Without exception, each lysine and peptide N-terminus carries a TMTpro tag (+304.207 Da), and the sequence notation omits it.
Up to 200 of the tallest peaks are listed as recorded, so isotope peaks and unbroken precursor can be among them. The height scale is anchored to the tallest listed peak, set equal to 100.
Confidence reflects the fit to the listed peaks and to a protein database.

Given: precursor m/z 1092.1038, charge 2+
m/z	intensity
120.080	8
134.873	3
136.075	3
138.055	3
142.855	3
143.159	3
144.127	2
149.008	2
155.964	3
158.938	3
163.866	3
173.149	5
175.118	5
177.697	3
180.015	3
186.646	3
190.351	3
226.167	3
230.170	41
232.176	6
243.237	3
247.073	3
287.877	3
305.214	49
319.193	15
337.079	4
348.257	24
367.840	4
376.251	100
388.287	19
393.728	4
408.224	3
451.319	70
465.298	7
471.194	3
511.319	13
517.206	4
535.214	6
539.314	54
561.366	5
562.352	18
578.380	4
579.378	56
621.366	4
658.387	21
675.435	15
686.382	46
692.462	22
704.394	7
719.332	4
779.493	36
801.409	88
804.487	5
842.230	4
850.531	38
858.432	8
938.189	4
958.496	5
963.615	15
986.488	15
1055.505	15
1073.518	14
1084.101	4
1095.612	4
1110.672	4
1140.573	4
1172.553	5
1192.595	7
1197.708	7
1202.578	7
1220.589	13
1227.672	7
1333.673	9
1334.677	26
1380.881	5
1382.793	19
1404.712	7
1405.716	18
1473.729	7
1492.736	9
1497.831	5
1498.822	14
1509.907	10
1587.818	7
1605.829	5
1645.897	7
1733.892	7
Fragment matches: imm F at 120.080 | imm Y at 136.075 | tag ion at 305.214 | a1 at 348.257 | b1 at 376.251 | y1 at 451.319 | a2 at 511.319 | b2 at 539.314 | y2-H2O at 561.366 | y2-NH3 at 562.352 | y2 at 579.378 | a3 at 658.387 | y3-NH3 at 675.435 | b3 at 686.382 | y3 at 692.462 | y4 at 779.493 | b4 at 801.409 | y5 at 850.531 | b5 at 858.432 | a6 at 958.496 | y6 at 963.615 | b6 at 986.488 | b7-H2O at 1055.505 | b7 at 1073.518 | a8 at 1192.595 | y8 at 1197.708 | b8-H2O at 1202.578 | b8 at 1220.589 | b9 at 1333.673 | y10 at 1382.793 | b10 at 1404.712 | b11-H2O at 1473.729 | y11 at 1497.831
Match: AYFN(deam)GQSFIASIQK, 99%
Formula: C89[13C]14H157N19[15N]4O28; Monoisotopic mass: 2182.1920 Da; Share of listed intensity explained: 70%; Bonds covered: 13 of 13; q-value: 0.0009; Protein: Laminin subunit alpha-4 (Lama4, P97927); Location: 1232-1245; Neutral mass: 2182.193 Da; Residues the ladder does not order: none

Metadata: Sample species: Mus musculus. Recorded for this sample: strain: C57BL/6J; genotype: wild type; mixed in run: ages 6, 15, 24 and 30 months. Digestion: trypsin. Measurements were performed with Orbitrap Fusion Lumos as the instrument.